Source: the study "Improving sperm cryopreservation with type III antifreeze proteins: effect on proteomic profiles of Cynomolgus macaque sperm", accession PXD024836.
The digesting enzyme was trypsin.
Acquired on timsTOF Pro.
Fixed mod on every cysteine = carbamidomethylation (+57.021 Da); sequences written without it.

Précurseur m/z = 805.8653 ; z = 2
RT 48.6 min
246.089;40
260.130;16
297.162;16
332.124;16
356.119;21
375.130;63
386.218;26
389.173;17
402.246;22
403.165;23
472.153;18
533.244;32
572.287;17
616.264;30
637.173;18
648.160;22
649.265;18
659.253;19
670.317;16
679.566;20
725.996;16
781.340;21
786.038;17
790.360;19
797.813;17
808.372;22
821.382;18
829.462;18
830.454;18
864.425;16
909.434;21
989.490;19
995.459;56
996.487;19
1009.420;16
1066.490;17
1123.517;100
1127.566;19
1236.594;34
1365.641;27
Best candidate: NMEIGASLFDEEGAK - high
Mods: none; Theoretical neutral mass: 1609.7294 Da; Precursor error: -8.3 ppm; Backbone bonds with an ion: 5 of 14; Precursor neutral mass: 1609.716 Da; Peptide ends: one end was not made by the enzyme
Assignments:
246.089;40 "b2+"
260.130;16 "?"
297.162;16 "?"
332.124;16 "?"
356.119;21 "?"
375.130;63 "b3+"
386.218;26 "?"
389.173;17 "y7-H2O++"
402.246;22 "?"
403.165;23 "?"
472.153;18 "?"
533.244;32 "?"
572.287;17 "?"
616.264;30 "b6+"
637.173;18 "?"
648.160;22 "?"
649.265;18 "?"
659.253;19 "?"
670.317;16 "?"
679.566;20 "?"
725.996;16 "?"
781.340;21 "?"
786.038;17 "?"
790.360;19 "?"
797.813;17 "?"
808.372;22 "?"
821.382;18 "?"
829.462;18 "?"
830.454;18 "?"
864.425;16 "?"
909.434;21 "?"
989.490;19 "?"
995.459;56 "y9+"
996.487;19 "?"
1009.420;16 "?"
1066.490;17 "y10+"
1123.517;100 "y11+"
1127.566;19 "?"
1236.594;34 "y12+"
1365.641;27 "y13+"